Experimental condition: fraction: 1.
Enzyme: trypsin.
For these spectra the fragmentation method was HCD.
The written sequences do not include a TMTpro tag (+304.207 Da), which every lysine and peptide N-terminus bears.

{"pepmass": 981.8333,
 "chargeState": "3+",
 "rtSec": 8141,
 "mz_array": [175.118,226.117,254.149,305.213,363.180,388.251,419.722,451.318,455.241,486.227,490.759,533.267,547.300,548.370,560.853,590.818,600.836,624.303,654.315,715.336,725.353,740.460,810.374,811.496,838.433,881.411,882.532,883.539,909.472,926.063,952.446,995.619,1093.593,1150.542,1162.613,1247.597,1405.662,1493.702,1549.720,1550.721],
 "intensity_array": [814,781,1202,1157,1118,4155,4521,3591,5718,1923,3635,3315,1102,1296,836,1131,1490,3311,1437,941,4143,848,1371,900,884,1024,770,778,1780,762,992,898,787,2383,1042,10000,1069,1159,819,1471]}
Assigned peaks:
  175.118 y(1)
  533.267 y(5)
  810.374 y(7)
  881.411 y(8)
  952.446 y(9)
  1150.542 y(11)
  1247.597 y(12)
  624.303 y(12)(2+)
  1405.662 y(14)
  1549.720 y(16)
  486.227 b(1)
  654.315 b(3)
  725.353 b(4)
  838.433 b(5)
  909.472 b(6)
  1093.593 b(8)
  740.460 b(5)-H3PO4
  811.496 b(6)-H3PO4
  882.532 b(7)-H3PO4
  995.619 b(8)-H3PO4
  1162.613 b(9)-H2O
  305.213 intact tag
  883.539 b(7)-H3PO4 M+1
  1550.721 y(16) M+1
Best hit: T[Phospho]PAALAALSLTGSGTPPTAANYPSSSR
Probability: 0.99
Theoretical neutral mass: 2942.4711 Da
Share of listed intensity explained: 57%
Bond coverage: 15 of 26
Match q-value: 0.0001
Precursor neutral mass: 2942.478 Da